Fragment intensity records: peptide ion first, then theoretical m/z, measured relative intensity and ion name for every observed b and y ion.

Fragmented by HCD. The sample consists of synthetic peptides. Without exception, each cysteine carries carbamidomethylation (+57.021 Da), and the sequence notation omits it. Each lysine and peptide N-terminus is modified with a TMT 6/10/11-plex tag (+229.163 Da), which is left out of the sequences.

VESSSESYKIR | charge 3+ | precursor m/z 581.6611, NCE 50
175.119,100% "y(1)" / 288.203,10% "y(2)" / 329.239,40% "b(1)"
448.282,3% "y(5)++" / 458.281,42% "b(2)" / 545.313,25% "b(3)"
632.345,22% "b(4)" / 719.377,17% "b(5)" / 848.420,14% "b(6)"
895.556,6% "y(5)" / 935.452,12% "b(7)" / 1024.599,3% "y(6)"
1285.695,4% "y(9)" / 1414.738,4% "y(10)"

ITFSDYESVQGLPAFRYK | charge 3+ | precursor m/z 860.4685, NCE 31
343.254,100% "b(1)" / 348.224,3% "y(3)++" / 376.276,48% "y(1)"
421.758,4% "y(4)++" / 444.302,37% "b(2)" / 457.276,2% "y(5)++"
505.803,67% "y(6)++" / 539.339,21% "y(2)" / 562.345,12% "y(7)++"
590.856,19% "y(8)++" / 591.370,27% "b(3)" / 654.885,26% "y(9)++"
678.402,21% "b(4)" / 695.440,4% "y(3)" / 704.419,16% "y(10)++"
747.935,52% "y(11)++" / 793.429,90% "b(5)" / 812.456,12% "y(12)++"
842.509,16% "y(4)" / 893.988,71% "y(13)++" / 913.546,3% "y(5)"
951.502,9% "y(14)++" / 956.493,17% "b(6)" / 995.018,23% "y(15)++"
1010.598,77% "y(6)" / 1021.033,5% "b(16)++" / 1068.552,15% "y(16)++"
1085.535,18% "b(7)" / 1102.565,4% "b(17)++" / 1119.076,40% "y(17)++"
1123.682,4% "y(7)" / 1172.567,18% "b(8)" / 1180.704,22% "y(8)"
1308.763,11% "y(9)" / 1399.694,2% "b(10)" / 1407.831,3% "y(10)"
1456.716,3% "b(11)" / 1494.863,3% "y(11)"

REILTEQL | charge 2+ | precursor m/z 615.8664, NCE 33
132.102,10% "y(1)" / 260.160,17% "y(2)" / 371.245,10% "b(4)++"
386.271,5% "b(1)" / 389.203,3% "y(3)" / 421.768,15% "b(5)++"
486.290,77% "b(6)++" / 490.251,2% "y(4)" / 515.314,8% "b(2)"
550.319,100% "b(7)++" / 628.398,8% "b(3)" / 741.482,12% "b(4)"
842.530,10% "b(5)" / 971.572,31% "b(6)" / 1099.631,6% "b(7)"

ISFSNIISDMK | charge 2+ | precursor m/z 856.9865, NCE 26
343.254,50% "b(1)" / 376.276,75% "y(1)" / 507.316,100% "y(2)"
822.459,25% "y(5)" / 1206.657,75% "b(9)" / 1370.719,50% "y(10)"

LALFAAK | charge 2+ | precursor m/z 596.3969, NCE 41
343.254,77% "b(1)" / 376.276,48% "y(1)" / 414.291,100% "b(2)"
447.313,48% "y(2)" / 518.350,52% "y(3)" / 527.375,73% "b(3)"
665.418,49% "y(4)" / 674.444,47% "b(4)" / 745.481,33% "b(5)"
778.502,24% "y(5)" / 816.518,13% "b(6)" / 849.540,36% "y(6)"

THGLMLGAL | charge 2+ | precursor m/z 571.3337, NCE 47
132.102,17% "y(1)" / 203.139,7% "y(2)" / 319.695,46% "b(4)++"
331.218,15% "b(1)" / 385.215,4% "b(5)++" / 468.277,16% "b(2)"
525.298,100% "b(3)" / 638.382,42% "b(4)" / 769.423,9% "b(5)"

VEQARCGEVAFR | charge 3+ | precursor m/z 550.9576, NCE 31
175.119,75% "y(1)" / 407.243,25% "b(5)++" / 458.281,25% "b(2)"
492.293,25% "y(4)" / 580.290,50% "b(8)++" / 586.340,25% "b(3)"
597.296,25% "y(10)++" / 629.824,50% "b(9)++" / 665.343,100% "b(10)++"
678.357,25% "y(6)" / 738.877,75% "b(11)++" / 838.388,50% "y(7)"

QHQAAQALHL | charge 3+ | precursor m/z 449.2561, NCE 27
132.102,3% "y(1)" / 248.147,14% "b(2)++" / 269.161,48% "y(2)"
291.174,1% "y(5)++" / 312.177,93% "b(3)++" / 326.692,1% "y(6)++"
347.695,53% "b(4)++" / 358.229,18% "b(1)" / 382.245,7% "y(3)"
383.214,20% "b(5)++" / 426.240,3% "y(8)++" / 447.243,55% "b(6)++"
453.282,12% "y(4)" / 482.762,100% "b(7)++" / 494.770,2% "y(9)++"
495.288,66% "b(2)" / 539.304,14% "b(8)++" / 581.341,8% "y(5)"
607.833,2% "b(9)++" / 623.346,3% "b(3)" / 652.378,20% "y(6)"
694.383,2% "b(4)" / 723.415,22% "y(7)" / 765.421,3% "b(5)"
851.473,2% "y(8)" / 964.516,1% "b(7)"

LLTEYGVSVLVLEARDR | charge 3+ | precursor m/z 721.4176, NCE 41
175.119,63% "y(1)" / 259.146,27% "y(4)++" / 290.146,12% "y(2)"
343.254,62% "b(1)" / 429.743,7% "y(7)++" / 456.338,38% "b(2)"
517.284,13% "y(4)" / 557.386,25% "b(3)" / 686.429,94% "b(4)"
759.411,8% "y(6)" / 849.492,38% "b(5)" / 853.957,15% "y(15)++"
858.479,14% "y(7)" / 906.513,100% "b(6)" / 910.499,10% "y(16)++"
971.563,8% "y(8)" / 994.567,7% "b(16)++" / 1005.582,17% "b(7)"
1092.614,18% "b(8)" / 1304.766,7% "b(10)"

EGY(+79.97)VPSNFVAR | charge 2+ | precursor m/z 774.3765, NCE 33
175.119,91% "y(1)" / 246.156,34% "y(2)" / 345.224,21% "y(3)"
359.213,77% "b(1)" / 416.234,18% "b(2)" / 492.293,23% "y(4)"
606.336,18% "y(5)" / 659.264,42% "b(3)" / 693.368,5% "y(6)"
758.332,100% "b(4)" / 790.421,59% "y(7)" / 855.385,3% "b(5)"
889.489,10% "y(8)" / 942.417,6% "b(6)" / 1056.460,16% "b(7)"
1132.519,3% "y(9)" / 1189.540,23% "y(10)" / 1203.528,10% "b(8)"
1302.597,9% "b(9)" / 1373.634,16% "b(10)"

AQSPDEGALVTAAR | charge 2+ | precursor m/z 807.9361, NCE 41
175.119,87% "y(1)" / 246.156,11% "y(2)" / 301.207,100% "b(1)"
317.193,16% "y(3)" / 418.241,20% "y(4)" / 429.266,88% "b(2)"
516.298,55% "b(3)" / 517.309,18% "y(5)" / 630.393,10% "y(6)"
701.430,7% "y(7)" / 728.378,47% "b(5)" / 758.452,47% "y(8)"
857.420,13% "b(6)" / 887.495,92% "y(9)" / 914.442,42% "b(7)"
985.479,84% "b(8)" / 1002.521,11% "y(10)" / 1098.563,27% "b(9)"
1099.574,49% "y(11)" / 1186.606,22% "y(12)" / 1197.631,7% "b(10)"
1298.679,6% "b(11)" / 1314.665,11% "y(13)"